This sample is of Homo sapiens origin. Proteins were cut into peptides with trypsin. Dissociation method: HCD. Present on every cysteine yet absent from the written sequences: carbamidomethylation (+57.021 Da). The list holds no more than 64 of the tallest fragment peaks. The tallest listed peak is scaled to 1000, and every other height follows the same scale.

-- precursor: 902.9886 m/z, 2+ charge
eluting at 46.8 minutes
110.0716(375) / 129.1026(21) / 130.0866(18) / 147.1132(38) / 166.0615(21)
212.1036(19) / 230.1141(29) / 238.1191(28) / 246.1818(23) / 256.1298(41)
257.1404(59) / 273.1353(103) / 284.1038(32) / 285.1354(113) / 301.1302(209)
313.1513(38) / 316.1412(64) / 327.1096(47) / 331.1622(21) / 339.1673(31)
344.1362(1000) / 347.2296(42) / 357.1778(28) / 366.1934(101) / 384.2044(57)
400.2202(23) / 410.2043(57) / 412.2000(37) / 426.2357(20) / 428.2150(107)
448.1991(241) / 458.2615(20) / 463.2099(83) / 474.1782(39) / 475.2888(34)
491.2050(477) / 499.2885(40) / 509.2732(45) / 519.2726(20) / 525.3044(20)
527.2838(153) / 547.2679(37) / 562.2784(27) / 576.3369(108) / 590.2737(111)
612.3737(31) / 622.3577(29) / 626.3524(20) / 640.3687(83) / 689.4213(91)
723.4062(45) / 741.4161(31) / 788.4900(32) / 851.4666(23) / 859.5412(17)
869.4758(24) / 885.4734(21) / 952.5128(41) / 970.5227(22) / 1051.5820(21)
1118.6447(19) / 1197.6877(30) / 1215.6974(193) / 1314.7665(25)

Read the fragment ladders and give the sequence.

The precursor at m/z 902.9886 with charge 2+ has a neutral mass of 1803.963 Da.

y ladder (C-terminus first), start = water + proton (19.018):
y1 147.1132: +128.0954 = K
y2 246.1818: +99.0686 = V
y3 347.2296: +101.0478 = T
y4 475.2888: +128.0592 = Q
y5 576.3369: +101.0481 = T
y6 689.4213: +113.0844 = L/I
y7 788.4900: +99.0687 = V
y ion 1118.6447: +330.1547 = an unresolved gap
y ion 1215.6974: +97.0527 = P
y ion 1314.7665: +99.0691 = V
Gap from the last y ion to MH+: 490.20 = an unresolved gap

b fragments, read from the N-terminus, starting with one proton (1.007):
b ion 344.1362: +343.1289 = an unresolved gap
b ion 491.2050: +147.0688 = F
b ion 590.2737: +99.0687 = V

These steps get as far as [gap 343.1289]FVP[gap 330.1547]VLTQTVK, leaving the gaps open. Read L as L or I.

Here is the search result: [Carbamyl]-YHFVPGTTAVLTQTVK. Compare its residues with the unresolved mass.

Gap 343.1289 -> [Carbamyl]-YH (343.128)
Gap 330.1547 -> GTTA (330.154)
The peptide's calculated mass is 1803.952 Da.

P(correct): 99%
Peaks accounted for:
- 147.1132: y1
- 246.1818: y2
- 347.2296: y3
- 475.2888: y4
- 576.3369: y5
- 689.4213: y6
- 788.4900: y7
- 1118.6447: y11
- 1215.6974: y12
- 1314.7665: y13
- 344.1362: b2
- 491.2050: b3
- 590.2737: b4
- 129.1026: y1-H2O
- 130.0866: y1-NH3
- 458.2615: y4-NH3
- 1197.6877: y12-H2O
- 316.1412: a2
- 463.2099: a3
- 562.2784: a4
- 212.1036: internal-TQ-H2O
- 230.1141: internal-TQ
- 238.1191: internal-PGT-H2O
- 256.1298: internal-PGT
- 257.1404: internal-HF-CO
- 285.1354: internal-HF
- 313.1513: internal-TQT-H2O
- 331.1622: internal-TQT
- 357.1778: internal-PGTT
- 384.2044: internal-HFV
- 428.2150: internal-PGTTA
- 527.2838: internal-PGTTAV
- 110.0716: imm. H